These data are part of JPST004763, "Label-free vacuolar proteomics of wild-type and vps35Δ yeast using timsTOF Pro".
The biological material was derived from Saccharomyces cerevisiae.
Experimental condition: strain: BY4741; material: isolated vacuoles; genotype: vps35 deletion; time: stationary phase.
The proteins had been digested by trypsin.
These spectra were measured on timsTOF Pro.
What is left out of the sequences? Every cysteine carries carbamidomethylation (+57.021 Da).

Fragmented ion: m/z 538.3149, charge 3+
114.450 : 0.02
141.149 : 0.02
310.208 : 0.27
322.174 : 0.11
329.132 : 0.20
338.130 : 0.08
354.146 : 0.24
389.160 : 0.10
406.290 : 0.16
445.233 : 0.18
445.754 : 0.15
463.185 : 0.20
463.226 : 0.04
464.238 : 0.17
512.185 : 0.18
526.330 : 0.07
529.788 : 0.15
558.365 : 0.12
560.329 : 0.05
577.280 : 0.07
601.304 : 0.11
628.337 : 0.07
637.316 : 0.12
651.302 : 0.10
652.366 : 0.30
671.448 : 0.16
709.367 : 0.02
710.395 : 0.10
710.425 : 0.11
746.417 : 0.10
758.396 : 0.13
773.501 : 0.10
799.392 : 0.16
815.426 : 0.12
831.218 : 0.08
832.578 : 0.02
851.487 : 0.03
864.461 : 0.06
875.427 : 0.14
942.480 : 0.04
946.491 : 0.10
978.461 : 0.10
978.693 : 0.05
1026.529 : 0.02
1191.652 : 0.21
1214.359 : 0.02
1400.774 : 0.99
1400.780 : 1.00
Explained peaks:
mz,ion
464.238,y4
601.304,y5 +H
815.426,y7 +LT
652.366,y11(2+)
1400.780,y12 +P
310.208,b3 +IVP
Plausible peptides:
- IVPLVLYLTHESTK - 90%
Elemental formula: C76H125N17O21 | Error: -0.4 ppm | Explained intensity: 28% | Source protein: Peroxisomal hydratase-dehydrogenase-epimerase (FOX2, Q02207) | Position in protein: 219-232 | Taxon: Saccharomyces cerevisiae | Observed mass: 1611.923 Da | Order not shown by the fragments: I1-V2, L4-Y7, L8-T9, E11-K14